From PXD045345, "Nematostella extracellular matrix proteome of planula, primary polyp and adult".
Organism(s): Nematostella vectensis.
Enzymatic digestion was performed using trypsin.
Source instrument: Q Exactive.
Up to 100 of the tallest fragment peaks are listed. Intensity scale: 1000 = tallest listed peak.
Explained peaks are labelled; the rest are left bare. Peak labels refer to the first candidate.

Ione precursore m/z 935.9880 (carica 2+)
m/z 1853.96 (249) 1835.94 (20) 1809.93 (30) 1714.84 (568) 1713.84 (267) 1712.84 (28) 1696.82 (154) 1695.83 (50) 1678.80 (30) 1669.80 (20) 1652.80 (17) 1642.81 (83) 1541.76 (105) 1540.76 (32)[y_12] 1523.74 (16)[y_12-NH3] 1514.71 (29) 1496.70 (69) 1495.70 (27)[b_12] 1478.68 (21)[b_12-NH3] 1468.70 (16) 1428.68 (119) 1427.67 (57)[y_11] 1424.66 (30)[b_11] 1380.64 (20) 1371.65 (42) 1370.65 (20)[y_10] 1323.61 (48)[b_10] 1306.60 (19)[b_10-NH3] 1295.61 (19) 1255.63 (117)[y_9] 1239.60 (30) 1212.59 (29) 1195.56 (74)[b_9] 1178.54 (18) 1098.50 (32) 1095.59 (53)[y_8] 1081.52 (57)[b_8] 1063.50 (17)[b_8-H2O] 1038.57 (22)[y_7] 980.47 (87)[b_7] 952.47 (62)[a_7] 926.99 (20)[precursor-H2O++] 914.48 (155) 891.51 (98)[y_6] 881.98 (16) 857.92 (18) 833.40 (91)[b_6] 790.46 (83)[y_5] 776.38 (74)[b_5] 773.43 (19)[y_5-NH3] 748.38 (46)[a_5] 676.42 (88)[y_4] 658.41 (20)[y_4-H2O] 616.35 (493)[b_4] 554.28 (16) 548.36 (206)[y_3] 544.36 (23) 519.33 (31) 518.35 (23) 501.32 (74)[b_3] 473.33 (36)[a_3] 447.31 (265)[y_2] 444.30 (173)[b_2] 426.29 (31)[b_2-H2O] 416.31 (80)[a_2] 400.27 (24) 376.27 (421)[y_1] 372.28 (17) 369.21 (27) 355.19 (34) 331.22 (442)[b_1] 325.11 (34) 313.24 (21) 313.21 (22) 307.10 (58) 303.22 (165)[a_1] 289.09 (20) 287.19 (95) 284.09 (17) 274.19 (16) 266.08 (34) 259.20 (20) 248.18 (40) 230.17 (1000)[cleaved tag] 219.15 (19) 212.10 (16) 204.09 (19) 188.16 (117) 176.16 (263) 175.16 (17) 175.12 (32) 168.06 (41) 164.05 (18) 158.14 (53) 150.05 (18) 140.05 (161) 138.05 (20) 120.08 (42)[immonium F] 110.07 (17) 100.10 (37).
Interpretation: (+229.16)-TLGDC(+57.02)GFTNQTAK(+229.16) 0.99
Molecular formula: C74[13C]8H133N19[15N]2O26S
Calculated monoisotopic mass: 1869.9660 Da
Precursor error: -2.5 ppm
Explained intensity: 56%
Backbone bonds with an ion: 12 of 12
From protein: Elongin-B (NEMVEDRAFT_v1g116912, A7SFY6)
Location: 56-68
Taxon: Nematostella vectensis
Observed mass: 1869.961 Da
Residues the ladder does not order: none